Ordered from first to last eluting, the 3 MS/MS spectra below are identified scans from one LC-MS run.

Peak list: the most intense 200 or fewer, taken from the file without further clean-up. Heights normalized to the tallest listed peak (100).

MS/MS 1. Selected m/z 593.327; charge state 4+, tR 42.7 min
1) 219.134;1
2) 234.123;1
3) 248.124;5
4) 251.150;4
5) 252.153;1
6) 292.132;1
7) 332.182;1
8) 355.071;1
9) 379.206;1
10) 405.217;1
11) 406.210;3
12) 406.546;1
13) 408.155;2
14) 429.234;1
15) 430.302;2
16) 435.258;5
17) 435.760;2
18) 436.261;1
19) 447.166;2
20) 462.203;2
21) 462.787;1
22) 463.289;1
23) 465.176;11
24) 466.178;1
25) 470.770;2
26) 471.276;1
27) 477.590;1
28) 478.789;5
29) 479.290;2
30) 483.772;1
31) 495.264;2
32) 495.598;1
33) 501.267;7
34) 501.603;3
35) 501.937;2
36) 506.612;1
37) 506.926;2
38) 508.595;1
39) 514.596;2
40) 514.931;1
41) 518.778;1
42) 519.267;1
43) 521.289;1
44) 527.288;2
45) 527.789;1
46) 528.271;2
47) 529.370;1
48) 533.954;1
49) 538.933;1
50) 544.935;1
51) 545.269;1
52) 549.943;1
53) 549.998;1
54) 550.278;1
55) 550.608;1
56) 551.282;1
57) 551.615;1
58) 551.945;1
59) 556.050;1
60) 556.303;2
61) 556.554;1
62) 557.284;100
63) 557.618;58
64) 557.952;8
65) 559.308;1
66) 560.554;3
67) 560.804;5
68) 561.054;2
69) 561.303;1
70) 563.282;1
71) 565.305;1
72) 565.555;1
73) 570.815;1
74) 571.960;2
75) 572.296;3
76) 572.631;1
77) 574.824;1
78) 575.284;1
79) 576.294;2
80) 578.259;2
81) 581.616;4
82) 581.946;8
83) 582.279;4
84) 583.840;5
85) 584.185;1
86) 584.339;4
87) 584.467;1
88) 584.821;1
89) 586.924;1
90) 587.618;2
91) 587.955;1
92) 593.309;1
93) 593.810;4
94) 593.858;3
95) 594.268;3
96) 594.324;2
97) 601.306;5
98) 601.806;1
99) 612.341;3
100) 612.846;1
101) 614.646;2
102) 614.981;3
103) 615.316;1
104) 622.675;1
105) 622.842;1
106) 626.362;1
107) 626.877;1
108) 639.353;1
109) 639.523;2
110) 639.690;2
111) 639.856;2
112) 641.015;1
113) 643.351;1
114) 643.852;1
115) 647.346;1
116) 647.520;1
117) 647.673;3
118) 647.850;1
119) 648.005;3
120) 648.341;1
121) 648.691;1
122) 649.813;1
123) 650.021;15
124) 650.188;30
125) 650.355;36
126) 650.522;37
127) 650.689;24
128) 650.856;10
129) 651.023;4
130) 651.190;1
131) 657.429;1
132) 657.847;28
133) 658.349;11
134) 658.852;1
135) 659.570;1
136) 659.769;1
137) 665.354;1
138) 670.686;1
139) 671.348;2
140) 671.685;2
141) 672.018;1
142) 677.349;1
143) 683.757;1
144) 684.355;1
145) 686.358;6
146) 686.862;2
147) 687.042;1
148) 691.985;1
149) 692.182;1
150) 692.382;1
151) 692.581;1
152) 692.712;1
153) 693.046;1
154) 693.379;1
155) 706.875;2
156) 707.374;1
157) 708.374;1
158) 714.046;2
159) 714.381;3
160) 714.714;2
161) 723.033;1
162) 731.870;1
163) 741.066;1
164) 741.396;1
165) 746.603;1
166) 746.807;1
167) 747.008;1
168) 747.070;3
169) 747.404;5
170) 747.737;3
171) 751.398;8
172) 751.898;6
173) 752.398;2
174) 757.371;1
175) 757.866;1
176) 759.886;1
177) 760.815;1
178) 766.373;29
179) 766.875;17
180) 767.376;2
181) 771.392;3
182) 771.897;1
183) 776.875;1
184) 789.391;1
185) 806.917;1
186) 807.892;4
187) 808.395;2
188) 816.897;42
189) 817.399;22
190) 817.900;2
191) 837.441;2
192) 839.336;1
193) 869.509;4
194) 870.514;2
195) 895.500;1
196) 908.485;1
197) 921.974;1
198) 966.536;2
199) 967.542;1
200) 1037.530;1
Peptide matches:
- RRSTRYPPSDITAPDGAVAKVL, 0.90
Modified residues: none
Backbone bonds with an ion: 11 of 21
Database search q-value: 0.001
Protein: Ubiquinol oxidase (CHLRE_03g172500v5, A8IEF7)
Taxon: Chlamydomonas reinhardtii
Interpreted peaks: 430.302 is y4; 529.370 is y5; 657.429 is y7; 869.509 is y9; 435.258 is y9++; 251.150 is b4++; 406.210 is b10+++; 665.354 is b11++; 477.590 is b12+++; 751.398 is b13++; 501.267 is b13+++; 571.960 is b15+++; 614.646 is b17+++; 647.673 is b18+++; 671.348 is b19+++; 714.046 is b20+++; 747.070 is b21+++; 706.875 is b12-H2O++; 406.546 is b10+++ isotope; 435.760 is y9++ isotope; 436.261 is y9++ 2nd isotope; 501.603 is b13+++ isotope; 501.937 is b13+++ 2nd isotope; 572.296 is b15+++ isotope; 572.631 is b15+++ 2nd isotope; 614.981 is b17+++ isotope; 615.316 is b17+++ 2nd isotope; 648.005 is b18+++ isotope; 648.341 is b18+++ 2nd isotope; 671.685 is b19+++ isotope; 672.018 is b19+++ 2nd isotope; 707.374 is b12-H2O++ isotope; 714.381 is b20+++ isotope; 714.714 is b20+++ 2nd isotope; 747.404 is b21+++ isotope; 747.737 is b21+++ 2nd isotope; 751.898 is b13++ isotope; 752.398 is b13++ 2nd isotope; 870.514 is y9 isotope

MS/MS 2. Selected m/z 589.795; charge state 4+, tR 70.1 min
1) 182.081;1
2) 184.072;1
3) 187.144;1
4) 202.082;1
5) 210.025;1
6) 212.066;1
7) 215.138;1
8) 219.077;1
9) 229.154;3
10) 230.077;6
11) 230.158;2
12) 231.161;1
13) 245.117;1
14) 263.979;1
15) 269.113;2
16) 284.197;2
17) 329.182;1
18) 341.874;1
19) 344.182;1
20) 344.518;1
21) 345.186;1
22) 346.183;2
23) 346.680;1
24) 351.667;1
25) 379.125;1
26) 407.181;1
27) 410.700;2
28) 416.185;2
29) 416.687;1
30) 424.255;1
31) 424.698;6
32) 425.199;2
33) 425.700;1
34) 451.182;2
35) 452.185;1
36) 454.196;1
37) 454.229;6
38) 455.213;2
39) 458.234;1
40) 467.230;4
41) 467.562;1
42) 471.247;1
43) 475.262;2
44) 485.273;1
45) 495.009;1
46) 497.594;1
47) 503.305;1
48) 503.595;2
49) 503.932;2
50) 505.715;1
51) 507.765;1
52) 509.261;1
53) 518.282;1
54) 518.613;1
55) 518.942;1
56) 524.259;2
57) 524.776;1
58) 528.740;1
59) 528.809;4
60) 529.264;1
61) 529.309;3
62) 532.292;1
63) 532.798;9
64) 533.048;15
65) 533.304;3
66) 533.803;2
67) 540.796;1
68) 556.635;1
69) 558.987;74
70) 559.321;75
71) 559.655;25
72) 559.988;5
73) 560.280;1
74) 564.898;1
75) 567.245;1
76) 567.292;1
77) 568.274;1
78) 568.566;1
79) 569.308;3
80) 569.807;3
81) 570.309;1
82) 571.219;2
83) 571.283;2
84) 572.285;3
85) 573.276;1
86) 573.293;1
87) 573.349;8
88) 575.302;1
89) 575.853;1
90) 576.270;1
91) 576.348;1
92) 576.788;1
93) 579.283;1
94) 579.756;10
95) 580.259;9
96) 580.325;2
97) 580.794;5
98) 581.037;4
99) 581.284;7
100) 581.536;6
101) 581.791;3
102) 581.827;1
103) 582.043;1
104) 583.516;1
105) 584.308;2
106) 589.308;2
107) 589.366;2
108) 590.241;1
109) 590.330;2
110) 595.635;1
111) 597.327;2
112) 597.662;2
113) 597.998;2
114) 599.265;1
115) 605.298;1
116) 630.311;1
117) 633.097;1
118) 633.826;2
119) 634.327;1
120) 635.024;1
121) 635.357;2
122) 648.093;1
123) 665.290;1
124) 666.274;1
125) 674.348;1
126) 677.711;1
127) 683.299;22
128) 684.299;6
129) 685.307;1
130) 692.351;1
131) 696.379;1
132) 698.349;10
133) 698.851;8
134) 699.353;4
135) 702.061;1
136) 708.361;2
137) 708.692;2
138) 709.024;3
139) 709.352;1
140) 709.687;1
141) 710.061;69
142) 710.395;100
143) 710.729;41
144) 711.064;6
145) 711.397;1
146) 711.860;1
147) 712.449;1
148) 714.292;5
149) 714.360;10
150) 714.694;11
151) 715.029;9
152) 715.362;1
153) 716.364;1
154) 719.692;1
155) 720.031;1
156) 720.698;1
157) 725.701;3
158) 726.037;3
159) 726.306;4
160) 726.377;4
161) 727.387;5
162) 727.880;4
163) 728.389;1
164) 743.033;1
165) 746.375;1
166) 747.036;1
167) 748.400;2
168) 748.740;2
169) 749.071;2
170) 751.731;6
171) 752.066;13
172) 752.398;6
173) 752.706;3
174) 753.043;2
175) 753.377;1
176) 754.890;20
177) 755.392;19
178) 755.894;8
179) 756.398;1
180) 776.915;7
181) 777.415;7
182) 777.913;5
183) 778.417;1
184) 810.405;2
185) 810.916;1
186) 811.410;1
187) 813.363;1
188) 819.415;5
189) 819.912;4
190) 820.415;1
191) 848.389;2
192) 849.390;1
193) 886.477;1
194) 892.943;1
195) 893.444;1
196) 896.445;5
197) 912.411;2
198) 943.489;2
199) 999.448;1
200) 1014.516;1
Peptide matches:
- TNNKNFEIEEWRDKVIGTY, 0.90
Modified residues: none
Backbone bonds with an ion: 9 of 18
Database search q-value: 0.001
Protein: Elongation factor 3 (CHLRE_04g222700v5, A8ISZ1)
Taxon: Chlamydomonas reinhardtii
Interpreted peaks: 182.081 is y1; 569.308 is y9++; 633.826 is y10++; 698.349 is y11++; 754.890 is y12++; 503.595 is y12+++; 819.415 is y13++; 892.943 is y14++; 595.635 is y14+++; 714.360 is y17+++; 458.234 is b4; 572.285 is b5; 848.389 is b7; 424.698 is b7++; 725.701 is b18+++; 746.375 is y12-NH3++; 810.405 is y13-H2O++; 351.667 is b6-NH3++; 416.185 is b7-NH3++; 416.687 is b7-NH3++ isotope; 425.199 is b7++ isotope; 425.700 is b7++ 2nd isotope; 503.932 is y12+++ isotope; 569.807 is y9++ isotope; 570.309 is y9++ 2nd isotope; 573.293 is b5 isotope; 634.327 is y10++ isotope; 698.851 is y11++ isotope; 699.353 is y11++ 2nd isotope; 714.694 is y17+++ isotope; 715.029 is y17+++ 2nd isotope; 715.362 is y17+++ 3rd isotope; 726.037 is b18+++ isotope; 726.377 is b18+++ 2nd isotope; 755.392 is y12++ isotope; 755.894 is y12++ 2nd isotope; 756.398 is y12++ 3rd isotope; 819.912 is y13++ isotope; 820.415 is y13++ 2nd isotope; 849.390 is b7 isotope; 893.444 is y14++ isotope

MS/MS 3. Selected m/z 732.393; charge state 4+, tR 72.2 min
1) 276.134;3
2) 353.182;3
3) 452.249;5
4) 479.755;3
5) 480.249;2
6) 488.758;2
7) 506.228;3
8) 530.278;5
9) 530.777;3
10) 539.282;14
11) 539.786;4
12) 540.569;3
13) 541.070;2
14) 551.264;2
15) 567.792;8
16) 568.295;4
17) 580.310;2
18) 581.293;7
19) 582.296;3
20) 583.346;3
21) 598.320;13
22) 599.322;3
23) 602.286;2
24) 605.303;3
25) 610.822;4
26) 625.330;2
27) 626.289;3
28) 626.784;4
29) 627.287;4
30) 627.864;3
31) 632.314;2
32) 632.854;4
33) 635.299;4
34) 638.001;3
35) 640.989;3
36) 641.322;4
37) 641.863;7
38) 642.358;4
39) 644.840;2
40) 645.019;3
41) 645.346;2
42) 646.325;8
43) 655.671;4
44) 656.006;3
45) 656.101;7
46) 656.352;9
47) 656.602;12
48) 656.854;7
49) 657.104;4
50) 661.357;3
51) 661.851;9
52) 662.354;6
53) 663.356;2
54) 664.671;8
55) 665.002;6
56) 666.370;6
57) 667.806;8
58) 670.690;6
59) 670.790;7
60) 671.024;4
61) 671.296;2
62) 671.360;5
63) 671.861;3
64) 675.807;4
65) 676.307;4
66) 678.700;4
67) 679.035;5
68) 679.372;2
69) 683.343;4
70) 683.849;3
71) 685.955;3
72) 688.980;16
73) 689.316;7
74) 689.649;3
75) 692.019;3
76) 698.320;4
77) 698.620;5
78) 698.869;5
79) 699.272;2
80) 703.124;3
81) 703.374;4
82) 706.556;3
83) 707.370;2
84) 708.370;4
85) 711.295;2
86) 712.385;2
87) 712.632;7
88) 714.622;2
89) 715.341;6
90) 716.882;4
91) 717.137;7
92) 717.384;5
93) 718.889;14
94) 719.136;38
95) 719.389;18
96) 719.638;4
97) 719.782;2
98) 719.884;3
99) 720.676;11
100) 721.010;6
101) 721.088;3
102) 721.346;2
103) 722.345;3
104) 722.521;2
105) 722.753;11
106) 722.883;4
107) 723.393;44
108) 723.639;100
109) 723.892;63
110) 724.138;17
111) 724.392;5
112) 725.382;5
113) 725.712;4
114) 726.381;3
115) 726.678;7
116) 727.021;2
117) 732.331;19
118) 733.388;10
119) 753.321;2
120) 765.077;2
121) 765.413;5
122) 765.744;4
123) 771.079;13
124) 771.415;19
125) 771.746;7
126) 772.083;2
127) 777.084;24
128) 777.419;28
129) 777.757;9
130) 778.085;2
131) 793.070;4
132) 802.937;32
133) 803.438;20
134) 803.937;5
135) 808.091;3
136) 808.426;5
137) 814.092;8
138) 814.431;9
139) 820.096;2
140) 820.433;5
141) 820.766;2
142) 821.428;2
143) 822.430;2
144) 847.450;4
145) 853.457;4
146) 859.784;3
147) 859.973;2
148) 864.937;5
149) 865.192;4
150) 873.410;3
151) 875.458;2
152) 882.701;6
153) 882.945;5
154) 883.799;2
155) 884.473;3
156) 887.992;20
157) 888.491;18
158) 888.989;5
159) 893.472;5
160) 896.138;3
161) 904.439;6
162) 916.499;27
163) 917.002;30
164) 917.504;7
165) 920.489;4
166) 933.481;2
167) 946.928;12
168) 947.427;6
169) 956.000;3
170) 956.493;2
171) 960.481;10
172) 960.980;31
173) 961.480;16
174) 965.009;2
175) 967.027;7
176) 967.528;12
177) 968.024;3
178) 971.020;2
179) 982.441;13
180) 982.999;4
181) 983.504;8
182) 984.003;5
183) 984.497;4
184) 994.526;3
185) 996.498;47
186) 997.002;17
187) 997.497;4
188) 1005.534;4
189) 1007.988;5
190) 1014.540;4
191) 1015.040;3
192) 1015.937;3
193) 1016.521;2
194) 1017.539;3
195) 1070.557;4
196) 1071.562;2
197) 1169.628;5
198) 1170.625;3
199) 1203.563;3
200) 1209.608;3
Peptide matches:
- QLQVEPPTTTGGIPATIEAVEKRKAEY, 0.90
Modified residues: none
Backbone bonds with an ion: 10 of 26
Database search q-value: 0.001
Protein: Uncharacterized protein (CHLRE_11g478800v5, A0A2K3D8I4)
Taxon: Chlamydomonas reinhardtii
Interpreted peaks: 718.889 is y12++; 802.937 is y14++; 887.992 is y16++; 916.499 is y17++; 967.027 is y18++; 645.019 is y18+++; 1017.539 is y19++; 678.700 is y19+++; 712.385 is y20+++; 777.084 is y22+++; 820.096 is y23+++; 598.320 is b5; 893.472 is b8; 994.526 is b9; 1209.608 is b12; 1005.534 is y8-NH3; 353.182 is b3-NH3; 452.249 is b4-NH3; 580.310 is b5-H2O; 581.293 is b5-NH3; 875.458 is b8-H2O; 582.296 is b5-NH3 isotope; 599.322 is b5 isotope; 679.035 is y19+++ isotope; 679.372 is y19+++ 2nd isotope; 719.389 is y12++ isotope; 719.884 is y12++ 2nd isotope; 777.419 is y22+++ isotope; 777.757 is y22+++ 2nd isotope; 778.085 is y22+++ 3rd isotope; 803.438 is y14++ isotope; 803.937 is y14++ 2nd isotope; 820.433 is y23+++ isotope; 820.766 is y23+++ 2nd isotope; 888.491 is y16++ isotope; 888.989 is y16++ 2nd isotope; 917.002 is y17++ isotope; 917.504 is y17++ 2nd isotope; 967.528 is y18++ isotope; 968.024 is y18++ 2nd isotope

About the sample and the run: The material is from Chlamydomonas reinhardtii. Conditions of this sample: run type: fraction series; strain: UTEX 90; material: whole-cell native extract; treatment: DSSO crosslinking (0.5 mM, 1 hour); extract: size exclusion chromatography fraction of native extract; fraction: SEC fraction 15. Digested with chymotrypsin. Instrument and fragmentation method: Orbitrap Fusion Lumos, CID.